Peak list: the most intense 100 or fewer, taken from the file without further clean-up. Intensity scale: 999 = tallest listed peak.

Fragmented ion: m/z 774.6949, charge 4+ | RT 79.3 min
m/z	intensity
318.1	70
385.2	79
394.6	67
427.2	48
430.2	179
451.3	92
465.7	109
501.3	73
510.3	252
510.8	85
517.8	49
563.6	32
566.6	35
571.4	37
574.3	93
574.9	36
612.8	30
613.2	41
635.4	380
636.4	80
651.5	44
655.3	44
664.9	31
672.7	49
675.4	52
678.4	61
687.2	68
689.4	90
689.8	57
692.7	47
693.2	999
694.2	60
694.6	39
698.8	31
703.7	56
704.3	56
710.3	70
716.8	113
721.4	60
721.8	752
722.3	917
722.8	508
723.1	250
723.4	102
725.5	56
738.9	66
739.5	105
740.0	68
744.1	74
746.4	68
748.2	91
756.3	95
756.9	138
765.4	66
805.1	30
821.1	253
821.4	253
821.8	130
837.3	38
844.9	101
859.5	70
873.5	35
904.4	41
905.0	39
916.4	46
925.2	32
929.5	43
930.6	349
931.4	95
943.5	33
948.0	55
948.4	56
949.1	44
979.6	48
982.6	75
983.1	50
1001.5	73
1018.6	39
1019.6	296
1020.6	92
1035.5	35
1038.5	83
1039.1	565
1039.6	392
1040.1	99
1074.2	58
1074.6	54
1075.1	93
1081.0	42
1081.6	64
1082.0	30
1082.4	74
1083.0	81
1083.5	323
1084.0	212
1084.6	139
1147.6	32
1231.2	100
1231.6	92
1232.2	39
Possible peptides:
* [+304.2071]-GVIDVAAPGGDK[+304.2071]FQIPADTPSK[+304.2071] (very strong, 99%)
Monoisotopic mass: 3094.7484 Da; From protein: Secreted subtilisin-like protease (KY5_1731, A0A291Q4X0); Position in protein: 394-415; Protein's organism: Streptomyces formicae; Measured neutral mass: 3094.750 Da
Annotated peaks: y1 +K[+304.2071] = 451.3, y3 +PS = 635.4, y7 = 1019.6, y7^2+ = 510.3, y15^2+ = 1083.5, b3 +[+304.2071]-GVI = 574.3, b4 +D = 689.4, b6 +VA = 859.5, b7 +A = 930.6, b12^2+ = 844.9, b14^2+ +FQ = 982.6, b15^2+ +I = 1039.1, b19^2+ = 1231.2, y7-H2O = 1001.5, y3 isotope = 636.4, b7 isotope = 931.4, y7 isotope = 1020.6

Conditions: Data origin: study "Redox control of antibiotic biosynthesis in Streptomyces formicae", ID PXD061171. Species of origin: Streptomyces formicae. Conditions of this sample: material: whole-cell biomass; medium: SFM agar; time: 5 days growth. Digestion enzyme: trypsin. Acquisition details: instrument Orbitrap Eclipse, fragmentation CID. Fragment m/z values are accurate only to about 0.5.